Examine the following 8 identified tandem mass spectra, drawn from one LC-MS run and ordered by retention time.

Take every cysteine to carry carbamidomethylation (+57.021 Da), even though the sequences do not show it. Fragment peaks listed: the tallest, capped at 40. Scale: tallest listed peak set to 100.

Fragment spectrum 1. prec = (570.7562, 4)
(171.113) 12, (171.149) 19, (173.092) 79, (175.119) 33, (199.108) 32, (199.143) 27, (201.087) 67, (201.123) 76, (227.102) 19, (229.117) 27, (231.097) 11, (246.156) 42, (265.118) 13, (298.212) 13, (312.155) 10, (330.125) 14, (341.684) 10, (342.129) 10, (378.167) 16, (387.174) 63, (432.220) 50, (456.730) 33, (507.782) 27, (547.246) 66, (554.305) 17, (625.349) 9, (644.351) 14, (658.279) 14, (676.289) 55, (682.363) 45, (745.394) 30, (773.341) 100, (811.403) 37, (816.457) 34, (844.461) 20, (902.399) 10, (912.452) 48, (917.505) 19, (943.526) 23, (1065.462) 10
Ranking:
#1 AEEYGSHDKTFEIPEDGEAR, probability 0.90
Share of listed intensity explained: 53%
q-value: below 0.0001
Peaks accounted for: 175.119 [y1] | 246.156 [y2] | 432.220 [y4] | 547.246 [y5] | 676.289 [y6] | 773.341 [y7] | 387.174 [y7(2+)] | 201.087 [b2] | 265.118 [y5-18(2+)] | 658.279 [y6-18] | 378.167 [y7-18(2+)] | 173.092 [a2] | 199.108 [int(PE-28)] | 227.102 [int(PE)] | 342.129 [int(PED)]
Apparently also in the isolation window: VVVVTGAGGGIGR/2 at m/z 571.34, with 199.143 [b2] | 298.212 [b3] | 644.351 [y8] | 745.394 [y9] | 844.461 [y10] | 943.526 [y11]

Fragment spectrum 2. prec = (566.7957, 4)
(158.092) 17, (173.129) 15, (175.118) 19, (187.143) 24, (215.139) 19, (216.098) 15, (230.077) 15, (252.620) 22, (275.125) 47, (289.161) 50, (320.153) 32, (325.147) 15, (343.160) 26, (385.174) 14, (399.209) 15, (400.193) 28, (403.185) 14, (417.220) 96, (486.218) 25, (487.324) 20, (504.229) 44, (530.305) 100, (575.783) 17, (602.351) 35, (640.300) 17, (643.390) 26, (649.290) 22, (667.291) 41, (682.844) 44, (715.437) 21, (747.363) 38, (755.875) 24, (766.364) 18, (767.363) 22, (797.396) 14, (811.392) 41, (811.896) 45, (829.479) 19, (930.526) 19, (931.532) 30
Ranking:
#1 LTVSETHREPVDEQILQGGR, probability 0.90
Share of listed intensity explained: 50%
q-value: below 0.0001
Peaks accounted for: 175.118 [y1] | 289.161 [y3] | 417.220 [y4] | 530.305 [y5] | 643.390 [y6] | 215.139 [b2] | 682.844 [b12(2+)] | 747.363 [b13(2+)] | 811.392 [b14(2+)] | 158.092 [y1-17] | 399.209 [y4-18] | 400.193 [y4-17] | 187.143 [a2] | 486.218 [int(DEQI)] | 811.896 [b14(2+)+i]

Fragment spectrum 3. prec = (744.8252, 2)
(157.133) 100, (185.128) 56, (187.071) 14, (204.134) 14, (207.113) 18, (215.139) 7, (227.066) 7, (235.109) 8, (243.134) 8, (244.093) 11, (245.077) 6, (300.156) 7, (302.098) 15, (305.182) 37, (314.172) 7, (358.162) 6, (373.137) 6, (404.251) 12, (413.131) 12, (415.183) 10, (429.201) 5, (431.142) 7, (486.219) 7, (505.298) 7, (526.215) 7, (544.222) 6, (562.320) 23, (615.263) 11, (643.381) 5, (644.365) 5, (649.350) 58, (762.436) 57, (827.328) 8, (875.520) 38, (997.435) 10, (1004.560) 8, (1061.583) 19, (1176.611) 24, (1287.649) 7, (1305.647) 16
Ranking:
#1 SFEQGLDETCFR, probability 0.90
Share of listed intensity explained: 6%
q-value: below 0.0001
Peaks accounted for: 827.328 [y6] | 997.435 [y8] | 235.109 [b2] | 207.113 [a2]
Apparently also in the isolation window: ALEDGEIISGTVTGK/2 at m/z 745.39, with 185.128 [b2] | 204.134 [y2] | 305.182 [y3] | 314.172 [b3] | 404.251 [y4] | 429.201 [b4] | 486.219 [b5] | 505.298 [y5] | 562.320 [y6] | 615.263 [b6] | 649.350 [y7] | 762.436 [y8] | 875.520 [y9] | 1004.560 [y10] | 1061.583 [y11] | 1176.611 [y12] | 1305.647 [y13]

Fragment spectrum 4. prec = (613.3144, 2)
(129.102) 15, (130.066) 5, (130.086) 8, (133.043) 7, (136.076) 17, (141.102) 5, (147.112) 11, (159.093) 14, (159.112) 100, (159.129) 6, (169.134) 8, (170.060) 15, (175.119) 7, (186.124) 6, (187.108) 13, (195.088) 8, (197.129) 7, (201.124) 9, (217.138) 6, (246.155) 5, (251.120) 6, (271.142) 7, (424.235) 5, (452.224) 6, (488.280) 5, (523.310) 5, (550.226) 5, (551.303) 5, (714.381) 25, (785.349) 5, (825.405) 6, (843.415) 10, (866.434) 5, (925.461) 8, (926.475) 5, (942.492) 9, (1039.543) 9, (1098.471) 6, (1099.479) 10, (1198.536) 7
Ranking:
#1 WPVEPELEAR, probability 0.99
Share of listed intensity explained: 23%
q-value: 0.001
Peaks accounted for: 175.119 [y1] | 246.155 [y2] | 488.280 [y4] | 714.381 [y6] | 843.415 [y7] | 942.492 [y8] | 1039.543 [y9] | 825.405 [y7-18] | 925.461 [y8-17] | 159.093 [imm(W)]

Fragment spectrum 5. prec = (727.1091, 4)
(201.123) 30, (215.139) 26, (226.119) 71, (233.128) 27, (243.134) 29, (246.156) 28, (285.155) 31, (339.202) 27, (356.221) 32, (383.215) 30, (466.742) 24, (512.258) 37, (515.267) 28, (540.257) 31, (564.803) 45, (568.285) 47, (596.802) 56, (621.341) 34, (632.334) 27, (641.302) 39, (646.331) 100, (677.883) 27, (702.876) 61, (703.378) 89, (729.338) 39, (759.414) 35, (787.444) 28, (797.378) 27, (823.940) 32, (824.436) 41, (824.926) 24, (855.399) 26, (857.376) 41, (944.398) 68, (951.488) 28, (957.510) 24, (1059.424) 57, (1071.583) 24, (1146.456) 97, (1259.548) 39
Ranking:
#1 YPFTAHHPQLVLLELSDSESEEHAR, probability 0.99
Share of listed intensity explained: 68%
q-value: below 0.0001
Peaks accounted for: 246.156 [y2] | 383.215 [y3] | 512.258 [y4] | 641.302 [y5] | 857.376 [y7] | 944.398 [y8] | 1059.424 [y9] | 1146.456 [y10] | 1259.548 [y11] | 540.257 [b9(2+)] | 596.802 [b10(2+)] | 646.331 [b11(2+)] | 702.876 [b12(2+)] | 759.414 [b13(2+)] | 823.940 [b14(2+)] | 233.128 [a2] | 201.123 [int(LS)] | 215.139 [int(LE-28)] | 226.119 [int(PQ)] | 243.134 [int(LE)] | 339.202 [int(PQL)] | 703.378 [b12(2+)+i] | 824.436 [b14(2+)+i]

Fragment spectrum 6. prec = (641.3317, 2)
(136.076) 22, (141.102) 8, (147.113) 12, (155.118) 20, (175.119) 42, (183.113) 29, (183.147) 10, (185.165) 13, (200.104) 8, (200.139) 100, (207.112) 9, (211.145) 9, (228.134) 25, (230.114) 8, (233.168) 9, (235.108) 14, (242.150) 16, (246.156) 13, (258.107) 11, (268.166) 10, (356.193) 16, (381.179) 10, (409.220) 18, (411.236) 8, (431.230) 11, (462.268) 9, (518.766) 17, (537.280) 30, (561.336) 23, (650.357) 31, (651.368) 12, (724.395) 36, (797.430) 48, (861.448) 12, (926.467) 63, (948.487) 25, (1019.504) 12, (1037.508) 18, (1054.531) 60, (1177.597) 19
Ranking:
#1 NLQEFLQYAR, probability 0.99
Share of listed intensity explained: 65%
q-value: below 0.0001
Peaks accounted for: 175.119 [y1] | 246.156 [y2] | 409.220 [y3] | 537.280 [y4] | 650.357 [y5] | 797.430 [y6] | 926.467 [y7] | 1054.531 [y8] | 228.134 [b2] | 356.193 [b3] | 1037.508 [y8-17] | 518.766 [y8-18(2+)] | 200.139 [a2] | 207.112 [int(YA-28)] | 230.114 [int(QE-28)] | 235.108 [int(YA)] | 242.150 [int(LQ)] | 258.107 [int(QE)] | 136.076 [imm(Y)]

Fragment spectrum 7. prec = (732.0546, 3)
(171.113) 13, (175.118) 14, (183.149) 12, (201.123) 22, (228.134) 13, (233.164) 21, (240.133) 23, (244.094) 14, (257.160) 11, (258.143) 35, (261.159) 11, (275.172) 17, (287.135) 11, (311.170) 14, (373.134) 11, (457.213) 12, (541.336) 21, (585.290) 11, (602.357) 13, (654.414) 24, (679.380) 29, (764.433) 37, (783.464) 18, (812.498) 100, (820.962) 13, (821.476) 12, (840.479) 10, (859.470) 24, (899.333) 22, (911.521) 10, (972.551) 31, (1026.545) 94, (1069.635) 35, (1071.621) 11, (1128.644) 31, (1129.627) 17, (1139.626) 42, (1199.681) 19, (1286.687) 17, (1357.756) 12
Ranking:
#1 M(+15.99)STEYGVDLLGSLPLNLSIR, probability 0.90
Share of listed intensity explained: 27%
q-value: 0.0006
Peaks accounted for: 175.118 [y1] | 602.357 [y5] | 812.498 [y7] | 1069.635 [y10] | 899.333 [b8] | 240.133 [int(LGS-18)] | 258.143 [int(LGS)]

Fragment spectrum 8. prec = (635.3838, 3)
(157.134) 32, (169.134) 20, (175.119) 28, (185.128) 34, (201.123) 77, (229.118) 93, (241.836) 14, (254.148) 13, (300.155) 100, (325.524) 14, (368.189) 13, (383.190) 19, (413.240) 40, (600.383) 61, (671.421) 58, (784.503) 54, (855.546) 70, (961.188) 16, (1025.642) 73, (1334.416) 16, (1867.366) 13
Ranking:
#1 DIAIVGGGPVGLALAAQLLR, probability 0.90
Share of listed intensity explained: 86%
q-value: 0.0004
Peaks accounted for: 175.119 [y1] | 600.383 [y5] | 671.421 [y6] | 784.503 [y7] | 855.546 [y8] | 1025.642 [y10] | 229.118 [b2] | 300.155 [b3] | 413.240 [b4] | 201.123 [a2] | 157.134 [int(IA-28)] | 185.128 [int(IA)] | 254.148 [int(GPV)]

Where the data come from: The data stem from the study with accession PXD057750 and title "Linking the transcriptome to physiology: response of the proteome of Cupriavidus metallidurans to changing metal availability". The sample is from Cupriavidus metallidurans CH34. Recorded for this sample: medium: Tris-buffered mineral salt medium with sodium gluconate. Proteins were proteolysed with trypsin. Acquired on Orbitrap Exploris 480 with HCD.